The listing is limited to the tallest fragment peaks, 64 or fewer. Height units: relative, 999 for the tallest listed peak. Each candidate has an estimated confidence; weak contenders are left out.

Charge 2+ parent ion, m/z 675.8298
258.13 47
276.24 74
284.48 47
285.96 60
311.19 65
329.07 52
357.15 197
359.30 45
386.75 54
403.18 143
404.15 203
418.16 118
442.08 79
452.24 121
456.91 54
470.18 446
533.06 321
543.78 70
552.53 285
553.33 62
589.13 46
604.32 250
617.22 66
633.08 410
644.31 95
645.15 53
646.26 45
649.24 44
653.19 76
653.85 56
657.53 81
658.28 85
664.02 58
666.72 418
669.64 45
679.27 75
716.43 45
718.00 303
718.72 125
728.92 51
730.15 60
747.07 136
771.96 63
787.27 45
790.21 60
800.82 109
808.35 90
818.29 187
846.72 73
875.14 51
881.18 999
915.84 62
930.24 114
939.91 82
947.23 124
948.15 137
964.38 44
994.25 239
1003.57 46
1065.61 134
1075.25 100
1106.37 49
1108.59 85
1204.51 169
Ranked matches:
  GDIALYNAEQEK	0.99
Cleavages seen: 9 of 11
Peak annotations:
m/z 881.18: y7
m/z 470.18: b5
m/z 666.72: p-H2O(2+)
m/z 633.08: b6
m/z 533.06: y4
m/z 718.00: y6
m/z 604.32: y5
m/z 994.25: y8
m/z 404.15: y3
m/z 357.15: b4
m/z 818.29: b8
m/z 1204.51: b11
m/z 747.07: b7
m/z 1065.61: y9
m/z 947.23: b9
m/z 452.24: b5-H2O
m/z 930.24: b9-NH3
m/z 1075.25: b10
m/z 442.08: a5
m/z 730.15: b7-NH3
m/z 285.96: b3
m/z 790.21: a8
m/z 329.07: a4

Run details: Proteins were proteolysed with trypsin. MS/MS on Orbitrap Fusion Lumos, fragmentation by CID. Fragments were measured at unit resolution, so match them within 0.5 m/z.